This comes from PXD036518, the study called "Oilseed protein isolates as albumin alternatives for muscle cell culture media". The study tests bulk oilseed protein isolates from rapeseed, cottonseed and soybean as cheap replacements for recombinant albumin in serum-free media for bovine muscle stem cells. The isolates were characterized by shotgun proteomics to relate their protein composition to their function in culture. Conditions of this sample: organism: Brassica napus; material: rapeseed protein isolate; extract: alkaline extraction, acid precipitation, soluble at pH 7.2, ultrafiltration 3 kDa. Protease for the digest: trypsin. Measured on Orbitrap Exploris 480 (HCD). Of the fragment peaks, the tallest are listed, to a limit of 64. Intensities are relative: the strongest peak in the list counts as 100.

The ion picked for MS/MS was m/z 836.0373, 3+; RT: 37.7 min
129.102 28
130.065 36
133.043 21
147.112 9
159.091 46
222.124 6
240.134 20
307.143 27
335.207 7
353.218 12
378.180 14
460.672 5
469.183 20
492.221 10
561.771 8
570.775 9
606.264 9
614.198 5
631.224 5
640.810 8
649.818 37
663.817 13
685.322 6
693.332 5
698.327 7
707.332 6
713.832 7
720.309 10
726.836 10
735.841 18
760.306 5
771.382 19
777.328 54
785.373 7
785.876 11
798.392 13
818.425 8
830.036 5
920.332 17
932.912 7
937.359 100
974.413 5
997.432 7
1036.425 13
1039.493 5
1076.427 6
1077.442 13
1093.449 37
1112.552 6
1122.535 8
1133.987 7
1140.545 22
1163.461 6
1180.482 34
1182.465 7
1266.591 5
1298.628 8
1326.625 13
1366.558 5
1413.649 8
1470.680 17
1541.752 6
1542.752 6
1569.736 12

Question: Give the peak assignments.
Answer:
147.11 y1 +K
307.14 y2 +C(+57.02)
378.18 y3 +A
492.22 y4 +N
606.26 y5 +N
720.31 y6 +N
777.33 y7 +G
937.36 y8 +C(+57.02)
469.18 y8++
1036.43 y9 +V
1093.45 y10 +G
1180.48 y11 +S
1366.56 y12 +W
932.91 y17++
997.43 y18++ +E
1077.44 y19++ +C(+57.02)
1133.99 y20++ +L
240.13 b2 +(-17.03)-QK
353.22 b3 +L
798.39 b6 +C(+57.02)ER
1039.49 b9 +PSG
1140.55 b10 +T
570.78 b10++
1326.63 b11 +W
663.82 b11++
1413.65 b12 +S
707.33 b12++
1470.68 b13 +G
735.84 b13++
1569.74 b14 +V
785.37 b14++
129.10 y1-H2O
760.31 y7-NH3
920.33 y8-NH3
460.67 y8-NH3++
1076.43 y10-NH3
1163.46 y11-NH3
222.12 b2-H2O
335.21 b3-H2O
1122.54 b10-H2O
561.77 b10-H2O++
698.33 b12-H2O++
726.84 b13-H2O++
1112.55 a10
1298.63 a11
1541.75 a14
830.04 precursor-H2O+++
133.04 immonium C(cam)
159.09 immonium W
785.88 b14++ 13C
1542.75 a14 13C

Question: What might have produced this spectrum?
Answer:
  (-17.03)-QKLC(+57.02)ERPSGTWSGVC(+57.02)GNNNAC(+57.02)K 99%